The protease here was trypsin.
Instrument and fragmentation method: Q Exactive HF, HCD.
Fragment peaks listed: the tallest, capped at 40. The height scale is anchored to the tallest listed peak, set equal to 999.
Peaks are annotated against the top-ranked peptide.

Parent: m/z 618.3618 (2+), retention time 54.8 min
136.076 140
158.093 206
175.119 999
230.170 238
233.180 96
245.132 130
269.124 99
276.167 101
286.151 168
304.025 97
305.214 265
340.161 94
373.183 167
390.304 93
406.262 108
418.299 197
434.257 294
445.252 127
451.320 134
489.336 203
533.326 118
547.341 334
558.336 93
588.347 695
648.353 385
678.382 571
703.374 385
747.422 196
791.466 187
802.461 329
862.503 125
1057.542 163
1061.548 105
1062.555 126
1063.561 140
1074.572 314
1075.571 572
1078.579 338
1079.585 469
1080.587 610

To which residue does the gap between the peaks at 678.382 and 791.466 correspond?
Between the peaks lies a gap of 113.084, matching leucine or isoleucine (L/I), for which the residue mass is 113.084.

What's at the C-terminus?
Residue: arginine (R).

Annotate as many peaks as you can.
175.119 = y1 +R | 445.252 = y4 +AAQ | 558.336 = y5 +I | 802.461 = y7 +IM | 434.257 = b1 +(tmtpro)-E | 547.341 = b2 +I | 678.382 = b3 +M | 791.466 = b4 +I | 862.503 = b5 +A | 158.093 = y1-NH3 | 286.151 = y2-NH3 | 406.262 = a1 | 305.214 = cleaved tag

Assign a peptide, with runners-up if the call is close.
{"(tmtpro)-EIMIAAQR": "firm"}

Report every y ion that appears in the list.
y1, y4, y5 and y7.

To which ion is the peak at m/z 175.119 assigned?
m/z 175.119: y1, the last residue (R), charge 1+.

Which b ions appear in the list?
b1, b2, b3, b4 and b5.

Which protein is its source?
Cytochrome c oxidase subunit 5B, mitochondrial (Cox5b, P12075), residues 50 to 57.